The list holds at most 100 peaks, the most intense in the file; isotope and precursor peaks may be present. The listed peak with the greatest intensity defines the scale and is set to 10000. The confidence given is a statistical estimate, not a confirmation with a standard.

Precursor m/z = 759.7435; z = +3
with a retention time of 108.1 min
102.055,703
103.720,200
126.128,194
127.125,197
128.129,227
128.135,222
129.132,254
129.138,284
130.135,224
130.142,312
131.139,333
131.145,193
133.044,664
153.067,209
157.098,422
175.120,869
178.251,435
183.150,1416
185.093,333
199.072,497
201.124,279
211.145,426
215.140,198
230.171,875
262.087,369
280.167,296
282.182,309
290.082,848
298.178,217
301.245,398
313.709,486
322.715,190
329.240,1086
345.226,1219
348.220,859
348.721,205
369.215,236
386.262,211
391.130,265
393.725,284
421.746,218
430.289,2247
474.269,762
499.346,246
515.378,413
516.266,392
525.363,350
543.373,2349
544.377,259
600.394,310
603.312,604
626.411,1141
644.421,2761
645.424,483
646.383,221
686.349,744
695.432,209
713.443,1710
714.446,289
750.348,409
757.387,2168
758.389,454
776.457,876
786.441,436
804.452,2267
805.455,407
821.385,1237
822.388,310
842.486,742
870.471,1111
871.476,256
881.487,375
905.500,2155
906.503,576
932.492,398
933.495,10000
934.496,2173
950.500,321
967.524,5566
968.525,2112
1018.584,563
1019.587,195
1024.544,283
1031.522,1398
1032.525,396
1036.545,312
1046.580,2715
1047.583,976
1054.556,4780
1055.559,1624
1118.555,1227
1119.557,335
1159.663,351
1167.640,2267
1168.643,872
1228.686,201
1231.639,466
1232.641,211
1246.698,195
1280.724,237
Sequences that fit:
  [TMT6plex]-VTITC[Carbamidomethyl]EIISPIAM[Oxidation]EEGLR 0.99
Elemental formula: C95[13C]4H170N23[15N]O32S2
Theoretical neutral mass: 2276.1959 Da
Mass error: +5.6 ppm
Intensity explained: 89%
Bonds covered: 15 of 17
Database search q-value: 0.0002
Observed mass: 2276.209 Da
Order taken from the database: P10-I11, G16-L17
Fragment matches:
175.120  y1
345.226  y3
474.269  y4
603.312  y5
750.348  y6
821.385  y7
1031.522  y9
516.266  y9²⁺
1118.555  y10
1231.639  y11
329.240  b1
430.289  b2
543.373  b3
644.421  b4
804.452  b5
933.495  b6
1046.580  b7
1159.663  b8
1246.698  b9
686.349  y6-CH4SO
757.387  y7-CH4SO
870.471  y8-CH4SO
967.524  y9-CH4SO
1054.556  y10-CH4SO
1167.640  y11-CH4SO
1280.724  y12-CH4SO
525.363  b3-H2O
626.411  b4-H2O
786.441  b5-H2O
1228.686  b9-H2O
301.245  a1
515.378  a3
776.457  a5
905.500  a6
1018.584  a7
157.098  int(SP-CO)
183.150  int(PI-CO)
185.093  int(SP)
201.124  int(IS)
211.145  int(PI)
215.140  int(TI)
262.087  int(TC[Carbamidomethyl])
280.167  int(ISP-H2O)
282.182  int(PIA)
290.082  int(C[Carbamidomethyl]E)
298.178  int(ISP)
369.215  int(SPIA)
391.130  int(TC[Carbamidomethyl]E)
102.055  immonium E
133.044  immonium C(cam)
230.171  tag ion
126.128  reporter ion
127.125  reporter ion
128.129  reporter ion
128.135  reporter ion
129.132  reporter ion
129.138  reporter ion
130.135  reporter ion
130.142  reporter ion
131.139  reporter ion
131.145  reporter ion
544.377  b3 iso1
645.424  b4 iso1
758.389  y7-CH4SO iso1
805.455  b5 iso1
822.388  y7 iso1
871.476  y8-CH4SO iso1
906.503  a6 iso1
934.496  b6 iso1
968.525  y9-CH4SO iso1
1019.587  a7 iso1
1032.525  y9 iso1
1047.583  b7 iso1
1055.559  y10-CH4SO iso1
1119.557  y10 iso1
1168.643  y11-CH4SO iso1
1232.641  y11 iso1

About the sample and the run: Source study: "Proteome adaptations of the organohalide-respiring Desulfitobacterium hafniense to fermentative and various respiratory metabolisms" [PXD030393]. The sample derives from Desulfitobacterium hafniense DCB-2. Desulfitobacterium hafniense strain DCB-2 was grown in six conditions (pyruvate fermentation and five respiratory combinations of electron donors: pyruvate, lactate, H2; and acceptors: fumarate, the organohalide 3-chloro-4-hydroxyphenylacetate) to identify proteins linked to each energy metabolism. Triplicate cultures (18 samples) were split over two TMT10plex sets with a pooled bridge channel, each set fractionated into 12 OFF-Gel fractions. Sample conditions: strain: DCB-2; material: cells; extract: OFF-Gel peptide fraction; fraction: 02. Digestion of the proteins employed trypsin. MS2 spectra: HCD, acquired on Orbitrap Fusion Lumos.